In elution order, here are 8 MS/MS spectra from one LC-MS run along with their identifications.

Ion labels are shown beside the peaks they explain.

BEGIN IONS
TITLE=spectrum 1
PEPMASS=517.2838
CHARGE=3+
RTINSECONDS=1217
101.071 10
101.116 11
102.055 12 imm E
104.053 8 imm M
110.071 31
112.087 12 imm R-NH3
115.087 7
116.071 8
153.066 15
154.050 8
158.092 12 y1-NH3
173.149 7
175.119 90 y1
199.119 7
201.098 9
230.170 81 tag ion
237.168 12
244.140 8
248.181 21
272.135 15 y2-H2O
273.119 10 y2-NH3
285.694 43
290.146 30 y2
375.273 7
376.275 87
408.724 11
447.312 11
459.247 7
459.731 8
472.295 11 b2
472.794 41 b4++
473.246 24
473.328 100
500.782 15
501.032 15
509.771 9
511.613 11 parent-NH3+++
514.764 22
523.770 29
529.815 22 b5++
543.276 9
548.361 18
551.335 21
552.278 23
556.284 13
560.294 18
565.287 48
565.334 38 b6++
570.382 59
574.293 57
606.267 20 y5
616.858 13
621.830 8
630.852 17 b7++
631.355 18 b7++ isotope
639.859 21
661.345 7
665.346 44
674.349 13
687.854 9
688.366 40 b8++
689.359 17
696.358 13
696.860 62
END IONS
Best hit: [+229.1629]-LEK[+229.1629]DNAMDR (confidence 98%)
Theoretical neutral mass: 1548.8336 Da
Intensity explained: 32%
Precursor neutral mass: 1548.830 Da

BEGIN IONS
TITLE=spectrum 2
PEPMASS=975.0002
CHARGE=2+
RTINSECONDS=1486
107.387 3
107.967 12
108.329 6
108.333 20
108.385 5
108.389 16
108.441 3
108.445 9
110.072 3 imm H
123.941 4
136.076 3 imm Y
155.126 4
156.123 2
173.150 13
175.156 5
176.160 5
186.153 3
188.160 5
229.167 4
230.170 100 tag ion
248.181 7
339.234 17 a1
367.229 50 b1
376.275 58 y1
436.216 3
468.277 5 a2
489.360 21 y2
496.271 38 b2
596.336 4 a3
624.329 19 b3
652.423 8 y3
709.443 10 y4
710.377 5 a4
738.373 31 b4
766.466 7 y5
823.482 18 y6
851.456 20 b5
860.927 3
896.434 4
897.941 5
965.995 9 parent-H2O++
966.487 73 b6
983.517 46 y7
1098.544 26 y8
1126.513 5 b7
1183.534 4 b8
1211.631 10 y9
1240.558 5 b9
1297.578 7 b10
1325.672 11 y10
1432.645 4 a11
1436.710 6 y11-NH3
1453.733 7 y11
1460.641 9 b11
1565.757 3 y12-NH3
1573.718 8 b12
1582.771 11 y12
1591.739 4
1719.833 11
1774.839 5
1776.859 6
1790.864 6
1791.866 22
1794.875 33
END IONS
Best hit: [+229.1629]-HEQNIDC[+57.0215]GGGYLK[+229.1629] (confidence 99%)
Theoretical neutral mass: 1947.9878 Da
Intensity explained: 74%
Precursor neutral mass: 1947.986 Da

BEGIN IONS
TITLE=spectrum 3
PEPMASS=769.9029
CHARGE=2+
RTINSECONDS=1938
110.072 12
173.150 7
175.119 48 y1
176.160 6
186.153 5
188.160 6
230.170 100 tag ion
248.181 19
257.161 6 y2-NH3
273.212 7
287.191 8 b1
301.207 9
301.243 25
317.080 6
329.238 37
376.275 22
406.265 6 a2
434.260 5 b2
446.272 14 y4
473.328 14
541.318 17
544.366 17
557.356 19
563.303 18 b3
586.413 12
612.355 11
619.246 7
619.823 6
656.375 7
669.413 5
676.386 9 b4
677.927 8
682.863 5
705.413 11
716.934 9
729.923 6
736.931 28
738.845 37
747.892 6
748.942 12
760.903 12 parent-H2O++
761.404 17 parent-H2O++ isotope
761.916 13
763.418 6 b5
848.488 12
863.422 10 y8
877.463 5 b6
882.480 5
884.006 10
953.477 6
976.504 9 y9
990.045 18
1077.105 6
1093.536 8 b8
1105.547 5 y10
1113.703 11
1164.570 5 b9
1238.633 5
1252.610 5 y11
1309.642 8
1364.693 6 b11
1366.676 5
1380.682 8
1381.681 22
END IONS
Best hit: [+229.1629]-GFEISNSEATVR (confidence 99%)
Theoretical neutral mass: 1537.7939 Da
Intensity explained: 36%
Precursor neutral mass: 1537.791 Da

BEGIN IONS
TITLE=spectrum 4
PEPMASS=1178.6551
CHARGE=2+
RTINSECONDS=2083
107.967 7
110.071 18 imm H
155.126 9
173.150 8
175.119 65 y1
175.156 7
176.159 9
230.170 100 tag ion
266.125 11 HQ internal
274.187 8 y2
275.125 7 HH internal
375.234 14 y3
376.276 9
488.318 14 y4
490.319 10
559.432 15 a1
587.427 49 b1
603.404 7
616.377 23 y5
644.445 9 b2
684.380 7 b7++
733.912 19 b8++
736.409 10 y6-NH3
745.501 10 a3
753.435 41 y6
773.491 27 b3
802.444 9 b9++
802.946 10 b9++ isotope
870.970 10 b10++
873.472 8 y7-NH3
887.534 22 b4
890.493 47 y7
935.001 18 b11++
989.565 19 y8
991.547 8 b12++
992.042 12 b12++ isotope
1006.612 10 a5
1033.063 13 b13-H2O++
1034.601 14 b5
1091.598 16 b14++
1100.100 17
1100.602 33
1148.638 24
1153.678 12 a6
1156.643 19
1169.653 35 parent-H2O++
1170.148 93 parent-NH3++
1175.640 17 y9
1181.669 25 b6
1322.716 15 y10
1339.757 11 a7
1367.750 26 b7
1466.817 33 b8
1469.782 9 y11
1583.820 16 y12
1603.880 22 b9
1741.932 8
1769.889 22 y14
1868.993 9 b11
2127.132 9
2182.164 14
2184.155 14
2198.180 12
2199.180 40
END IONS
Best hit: [+229.1629]-K[+229.1629]GENFFWVHHQLTVR (confidence 99%)
Theoretical neutral mass: 2355.3006 Da
Intensity explained: 80%
Precursor neutral mass: 2355.296 Da

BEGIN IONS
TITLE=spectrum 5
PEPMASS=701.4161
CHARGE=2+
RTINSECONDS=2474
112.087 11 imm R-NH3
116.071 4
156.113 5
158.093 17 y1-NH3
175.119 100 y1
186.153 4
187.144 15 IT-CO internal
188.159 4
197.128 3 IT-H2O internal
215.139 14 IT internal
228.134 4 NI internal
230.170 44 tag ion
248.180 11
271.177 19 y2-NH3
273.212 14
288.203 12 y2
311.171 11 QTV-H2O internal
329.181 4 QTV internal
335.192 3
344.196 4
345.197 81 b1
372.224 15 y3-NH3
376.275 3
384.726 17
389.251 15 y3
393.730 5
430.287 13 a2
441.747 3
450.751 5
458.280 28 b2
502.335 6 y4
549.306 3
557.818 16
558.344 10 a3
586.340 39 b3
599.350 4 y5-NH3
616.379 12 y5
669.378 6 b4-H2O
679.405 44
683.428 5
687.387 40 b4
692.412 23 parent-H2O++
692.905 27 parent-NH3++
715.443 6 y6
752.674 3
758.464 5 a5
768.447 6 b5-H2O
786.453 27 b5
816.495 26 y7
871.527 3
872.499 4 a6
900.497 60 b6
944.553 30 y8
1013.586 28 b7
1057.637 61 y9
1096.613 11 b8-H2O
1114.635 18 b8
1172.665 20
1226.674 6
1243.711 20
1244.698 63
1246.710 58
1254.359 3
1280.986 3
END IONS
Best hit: [+229.1629]-DLQTVNITLR (confidence 99%)
Theoretical neutral mass: 1400.8190 Da
Intensity explained: 72%
Precursor neutral mass: 1400.818 Da

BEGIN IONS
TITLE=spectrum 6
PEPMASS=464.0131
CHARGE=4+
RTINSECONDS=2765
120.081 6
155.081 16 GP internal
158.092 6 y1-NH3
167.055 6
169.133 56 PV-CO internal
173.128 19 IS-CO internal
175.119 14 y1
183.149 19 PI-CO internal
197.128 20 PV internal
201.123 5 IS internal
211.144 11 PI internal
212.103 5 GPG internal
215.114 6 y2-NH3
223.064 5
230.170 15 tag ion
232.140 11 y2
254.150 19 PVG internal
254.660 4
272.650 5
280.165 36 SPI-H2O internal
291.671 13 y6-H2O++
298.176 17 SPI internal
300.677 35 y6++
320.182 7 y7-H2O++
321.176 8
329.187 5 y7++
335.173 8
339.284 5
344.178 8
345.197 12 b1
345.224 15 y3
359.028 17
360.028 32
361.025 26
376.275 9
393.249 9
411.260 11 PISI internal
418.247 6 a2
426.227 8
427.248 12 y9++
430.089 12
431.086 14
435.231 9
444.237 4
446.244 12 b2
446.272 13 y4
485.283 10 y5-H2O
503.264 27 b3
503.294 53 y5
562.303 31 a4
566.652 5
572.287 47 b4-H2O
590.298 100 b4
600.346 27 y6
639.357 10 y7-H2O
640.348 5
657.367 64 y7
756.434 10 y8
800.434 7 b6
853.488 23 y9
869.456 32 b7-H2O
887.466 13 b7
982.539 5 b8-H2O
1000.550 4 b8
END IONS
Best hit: [+229.1629]-DTGSPISIPVGPGTLGR (confidence 99%)
Theoretical neutral mass: 1852.0257 Da
Intensity explained: 81%
Precursor neutral mass: 1852.023 Da

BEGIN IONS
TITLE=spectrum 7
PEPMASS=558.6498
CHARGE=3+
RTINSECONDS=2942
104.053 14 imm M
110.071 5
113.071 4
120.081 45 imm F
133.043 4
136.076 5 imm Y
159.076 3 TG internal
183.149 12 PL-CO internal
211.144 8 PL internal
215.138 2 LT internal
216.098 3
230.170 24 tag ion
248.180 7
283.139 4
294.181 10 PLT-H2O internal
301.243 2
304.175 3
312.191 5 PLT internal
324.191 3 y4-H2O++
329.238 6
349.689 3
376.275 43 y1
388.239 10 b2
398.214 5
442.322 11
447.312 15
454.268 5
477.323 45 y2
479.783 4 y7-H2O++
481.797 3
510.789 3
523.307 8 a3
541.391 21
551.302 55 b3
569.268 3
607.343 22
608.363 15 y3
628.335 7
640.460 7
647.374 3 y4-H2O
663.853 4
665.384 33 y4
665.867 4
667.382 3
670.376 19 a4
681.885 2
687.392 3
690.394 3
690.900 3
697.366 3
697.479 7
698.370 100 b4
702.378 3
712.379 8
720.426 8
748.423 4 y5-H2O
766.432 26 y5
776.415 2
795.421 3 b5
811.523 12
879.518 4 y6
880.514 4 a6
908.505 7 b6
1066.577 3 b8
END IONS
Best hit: [+229.1629]-GTYFPLTGMTK[+229.1629] (confidence 99%)
Theoretical neutral mass: 1672.9264 Da
Intensity explained: 72%
Precursor neutral mass: 1672.928 Da

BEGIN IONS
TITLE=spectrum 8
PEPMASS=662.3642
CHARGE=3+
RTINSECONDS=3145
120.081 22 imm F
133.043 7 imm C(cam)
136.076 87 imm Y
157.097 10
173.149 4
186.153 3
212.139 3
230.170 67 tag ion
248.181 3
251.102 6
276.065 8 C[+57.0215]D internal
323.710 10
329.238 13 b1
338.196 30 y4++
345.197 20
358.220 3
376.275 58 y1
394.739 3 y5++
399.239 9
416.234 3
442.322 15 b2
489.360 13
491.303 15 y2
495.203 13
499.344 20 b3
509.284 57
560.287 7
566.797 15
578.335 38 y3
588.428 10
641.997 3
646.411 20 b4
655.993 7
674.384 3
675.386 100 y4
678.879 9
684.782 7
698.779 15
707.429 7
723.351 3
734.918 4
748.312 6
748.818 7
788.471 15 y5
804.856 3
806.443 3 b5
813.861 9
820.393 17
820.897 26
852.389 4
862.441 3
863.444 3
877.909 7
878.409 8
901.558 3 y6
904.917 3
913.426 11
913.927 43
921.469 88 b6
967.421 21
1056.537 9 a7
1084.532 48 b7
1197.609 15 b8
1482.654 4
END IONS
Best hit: [+229.1629]-VLGFC[+57.0215]DYILPSDK[+229.1629] (confidence 99%)
Theoretical neutral mass: 1984.0745 Da
Intensity explained: 62%
Precursor neutral mass: 1984.071 Da

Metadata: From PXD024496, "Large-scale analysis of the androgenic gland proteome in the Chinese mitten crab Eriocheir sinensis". Sample from Eriocheir sinensis. Experimental condition: material: androgenic gland. Proteolysis was carried out with trypsin. Mass spectrometer: Q Exactive HF. Fragmentation method: HCD.